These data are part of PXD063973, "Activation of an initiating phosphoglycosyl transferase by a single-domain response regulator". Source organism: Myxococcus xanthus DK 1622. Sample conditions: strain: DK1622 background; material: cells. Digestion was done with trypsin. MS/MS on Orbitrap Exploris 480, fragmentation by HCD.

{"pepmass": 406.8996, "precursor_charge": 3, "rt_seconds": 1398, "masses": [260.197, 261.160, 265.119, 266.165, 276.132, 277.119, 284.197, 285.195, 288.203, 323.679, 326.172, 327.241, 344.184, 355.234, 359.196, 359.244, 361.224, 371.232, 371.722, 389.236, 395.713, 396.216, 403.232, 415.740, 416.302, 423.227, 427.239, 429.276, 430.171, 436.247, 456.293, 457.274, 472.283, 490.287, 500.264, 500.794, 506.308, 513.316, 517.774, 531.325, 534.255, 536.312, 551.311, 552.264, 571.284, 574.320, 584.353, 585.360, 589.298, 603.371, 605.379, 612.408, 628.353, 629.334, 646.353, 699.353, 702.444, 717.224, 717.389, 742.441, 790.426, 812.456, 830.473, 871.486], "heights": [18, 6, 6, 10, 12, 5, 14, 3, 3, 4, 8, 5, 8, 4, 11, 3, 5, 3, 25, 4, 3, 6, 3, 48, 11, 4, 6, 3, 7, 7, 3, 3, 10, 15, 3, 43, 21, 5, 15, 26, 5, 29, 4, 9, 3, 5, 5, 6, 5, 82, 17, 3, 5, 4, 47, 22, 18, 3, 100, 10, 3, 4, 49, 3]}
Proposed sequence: FAGLLADDRLK
Probability correct: 50%
Could also be: FAGILADDRLK, 50%
I/L variants: identical fragment masses.
Marked peaks for the leading candidate: {"y2": 260.20, "y4^2": 266.17, "b3": 276.13, "int. GLL": 284.20, "y5^2": 323.68, "int. AGLL": 355.23, "y6^2": 359.20, "y7^2": 415.74, "y3": 416.30, "y8^2": 472.28, "y9^2": 500.79, "y4-H2O": 513.32, "y4": 531.33, "y10^2": 536.31, "y5": 646.35, "y6": 717.39, "y7-H2O": 812.46, "y7": 830.47}